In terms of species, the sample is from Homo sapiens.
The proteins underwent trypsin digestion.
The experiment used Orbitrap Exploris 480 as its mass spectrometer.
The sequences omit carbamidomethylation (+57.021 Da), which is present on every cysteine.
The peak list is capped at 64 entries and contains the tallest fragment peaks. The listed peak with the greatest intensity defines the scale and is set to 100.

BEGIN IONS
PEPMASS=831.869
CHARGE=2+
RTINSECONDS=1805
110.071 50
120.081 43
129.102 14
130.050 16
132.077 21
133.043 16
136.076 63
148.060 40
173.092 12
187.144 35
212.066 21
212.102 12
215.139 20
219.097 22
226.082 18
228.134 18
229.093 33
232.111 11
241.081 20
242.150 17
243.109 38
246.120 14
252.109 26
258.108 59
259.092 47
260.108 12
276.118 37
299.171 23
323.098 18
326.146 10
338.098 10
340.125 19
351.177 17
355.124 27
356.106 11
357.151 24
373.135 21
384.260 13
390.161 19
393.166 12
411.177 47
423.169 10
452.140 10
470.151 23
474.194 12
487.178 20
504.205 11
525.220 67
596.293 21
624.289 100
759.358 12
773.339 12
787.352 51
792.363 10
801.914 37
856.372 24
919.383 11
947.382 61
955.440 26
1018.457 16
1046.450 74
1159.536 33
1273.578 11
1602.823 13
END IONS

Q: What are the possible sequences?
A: SWHNVYCVINNQE [99%]

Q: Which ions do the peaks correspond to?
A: y1 (148.060), y2 (276.118), y3 (390.161), y4 (504.205), b3 (411.177), b4 (525.220), b5 (624.289), b6 (787.352), b7 (947.382), b7^2 (474.194), b8 (1046.450), b9 (1159.536), b10 (1273.578), y1-H2O (130.050), y2-H2O (258.108), y2-NH3 (259.092), y3-NH3 (373.135), y4-NH3 (487.178), b3-H2O (393.166), a2 (246.120), a5 (596.293), a6 (759.358), a7 (919.383), a8 (1018.457), internal-IN (228.134), internal-NN (229.093), internal-CV-CO (232.111), internal-NQ (243.109), internal-HN (252.109), internal-CV (260.108), internal-HNV (351.177), internal-NNQ (357.151), internal-VYC (423.169), immonium H (110.071), immonium C(cam) (133.043), immonium Y (136.076)

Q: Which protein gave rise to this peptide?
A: Spectrin beta chain, non-erythrocytic 1 (SPTBN1, Q01082), residues 2221 to 2233.

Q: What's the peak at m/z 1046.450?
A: Peak m/z 1046.450 -> b8: the first 8 residues (SWHNVYCV), charge 1+.

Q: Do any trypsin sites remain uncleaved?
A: The peptide contains none.

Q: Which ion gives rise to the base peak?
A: What appears at m/z 624.289 is b5, namely the first 5 residues (SWHNV), charge 1+.